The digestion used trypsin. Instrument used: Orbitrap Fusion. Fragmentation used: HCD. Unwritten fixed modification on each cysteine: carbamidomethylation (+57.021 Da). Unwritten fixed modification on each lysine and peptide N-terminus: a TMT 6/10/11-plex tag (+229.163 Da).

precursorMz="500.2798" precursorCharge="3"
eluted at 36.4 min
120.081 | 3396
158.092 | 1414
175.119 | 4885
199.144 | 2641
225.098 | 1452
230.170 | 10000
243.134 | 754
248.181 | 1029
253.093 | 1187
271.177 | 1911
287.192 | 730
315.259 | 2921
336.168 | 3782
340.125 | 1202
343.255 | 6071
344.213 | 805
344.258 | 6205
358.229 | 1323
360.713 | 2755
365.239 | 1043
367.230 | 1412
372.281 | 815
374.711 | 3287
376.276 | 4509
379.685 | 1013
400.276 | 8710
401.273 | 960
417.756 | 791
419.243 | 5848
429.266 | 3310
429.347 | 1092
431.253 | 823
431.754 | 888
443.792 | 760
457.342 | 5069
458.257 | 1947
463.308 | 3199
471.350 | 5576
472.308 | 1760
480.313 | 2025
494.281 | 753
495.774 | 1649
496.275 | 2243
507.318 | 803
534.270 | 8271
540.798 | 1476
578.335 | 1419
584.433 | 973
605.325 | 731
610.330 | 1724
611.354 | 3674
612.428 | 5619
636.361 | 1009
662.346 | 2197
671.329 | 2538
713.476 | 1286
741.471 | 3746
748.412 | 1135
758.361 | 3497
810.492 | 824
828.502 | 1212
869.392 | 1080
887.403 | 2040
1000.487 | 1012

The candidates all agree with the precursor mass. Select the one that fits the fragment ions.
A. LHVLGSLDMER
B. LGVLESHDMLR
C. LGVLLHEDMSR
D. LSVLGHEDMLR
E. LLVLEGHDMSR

B, namely LGVLESHDMLR. Number of matched b and y ions: 3 for A, 15 for B, 6 for C, 5 for D and 2 for E.

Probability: 0.99
Fragment assignments: y1-NH3 (158.092) | y1 (175.119) | internal SH (225.098) | whole tag (230.170) | internal LE (243.134) | internal HD (253.093) | y2-NH3 (271.177) | a1 (315.259) | y5(2+) (336.168) | internal SHD (340.125) | b1 (343.255) | a2 (372.281) | y6(2+) (379.685) | b2 (400.276) | y3 (419.243) | a3 (471.350) | precursor-H2O(3+) (494.281) | y4 (534.270) | b8(2+) (540.798) | a4 (584.433) | b4 (612.428) | y5 (671.329) | a5 (713.476) | b5 (741.471) | y6 (758.361) | b6-H2O (810.492) | b6 (828.502) | y7-H2O (869.392) | y7 (887.403) | y8 (1000.487)